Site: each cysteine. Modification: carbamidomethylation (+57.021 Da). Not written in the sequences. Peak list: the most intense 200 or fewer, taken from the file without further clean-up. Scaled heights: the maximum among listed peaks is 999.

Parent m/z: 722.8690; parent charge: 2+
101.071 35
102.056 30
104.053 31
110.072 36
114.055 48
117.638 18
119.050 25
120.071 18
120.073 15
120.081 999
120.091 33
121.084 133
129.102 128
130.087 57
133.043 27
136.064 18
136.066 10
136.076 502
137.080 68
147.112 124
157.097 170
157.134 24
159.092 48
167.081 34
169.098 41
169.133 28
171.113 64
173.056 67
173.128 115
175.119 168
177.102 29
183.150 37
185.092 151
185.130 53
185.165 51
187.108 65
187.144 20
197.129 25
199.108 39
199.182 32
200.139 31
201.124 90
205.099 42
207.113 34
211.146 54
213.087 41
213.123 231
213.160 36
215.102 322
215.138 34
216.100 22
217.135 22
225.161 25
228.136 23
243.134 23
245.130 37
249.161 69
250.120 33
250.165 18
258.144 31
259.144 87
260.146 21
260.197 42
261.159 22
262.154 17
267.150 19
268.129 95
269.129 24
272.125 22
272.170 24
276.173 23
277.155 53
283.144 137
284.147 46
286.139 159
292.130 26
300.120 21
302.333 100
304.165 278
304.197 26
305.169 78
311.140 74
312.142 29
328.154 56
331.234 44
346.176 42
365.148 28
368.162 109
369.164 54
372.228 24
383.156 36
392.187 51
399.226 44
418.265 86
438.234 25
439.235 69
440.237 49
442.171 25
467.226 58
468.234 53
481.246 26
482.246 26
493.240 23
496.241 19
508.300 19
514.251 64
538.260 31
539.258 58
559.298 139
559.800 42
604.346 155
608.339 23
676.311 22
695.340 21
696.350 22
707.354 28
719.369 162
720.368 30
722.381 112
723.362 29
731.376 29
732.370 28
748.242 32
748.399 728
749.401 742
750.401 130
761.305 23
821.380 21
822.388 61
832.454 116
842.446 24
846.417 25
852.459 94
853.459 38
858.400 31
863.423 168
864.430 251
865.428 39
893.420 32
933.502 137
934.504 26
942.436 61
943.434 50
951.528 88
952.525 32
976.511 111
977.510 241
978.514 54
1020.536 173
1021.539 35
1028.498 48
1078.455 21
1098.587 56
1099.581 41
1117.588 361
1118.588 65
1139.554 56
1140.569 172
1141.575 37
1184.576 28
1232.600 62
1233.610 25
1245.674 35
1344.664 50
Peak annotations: {"114.055": "b1", "129.102": "y1-18", "130.087": "y1-17", "147.112": "y1", "159.092": "Imm-W", "185.130": "a2", "213.123": "b2", "260.197": "y2", "328.154": "b3", "331.234": "y3", "418.265": "y4", "559.298": "y10^2", "559.800": "y10^2 M+1", "604.346": "y5", "719.369": "y6", "720.368": "y6 M+1", "832.454": "y7", "933.502": "y8", "934.504": "y8 M+1", "1020.536": "y9", "1021.539": "y9 M+1", "1117.588": "y10", "1118.588": "y10 M+1"}
Candidate: [Acetyl]-AVDPSTIDWSALK
How sure: firm
Lower-ranked matches: none
Monoisotopic mass: 1443.7246 Da
Precursor error: -0.8 ppm
Explained intensity: 18%
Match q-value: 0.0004
Neutral mass: 1443.723 Da
Further peaks fit a co-eluting peptide: VGFYLDPLAYER/2 at m/z 721.87, with b2 157.097, y1 175.119, b3 304.165, b4 467.226, y4 538.260, b6 695.340, y6 748.399, y7 863.423, b9 976.511

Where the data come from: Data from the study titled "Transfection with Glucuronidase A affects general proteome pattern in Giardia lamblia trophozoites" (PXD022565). The sample material stems from Giardia duodenalis assemblage B. Conditions of this sample: strain: WBC6; material: trophozoites; genotype: wild type (untransfected); medium: modified TYI-S-33. Proteolytic enzyme: trypsin. Recorded with HCD fragmentation (instrument: Q Exactive HF).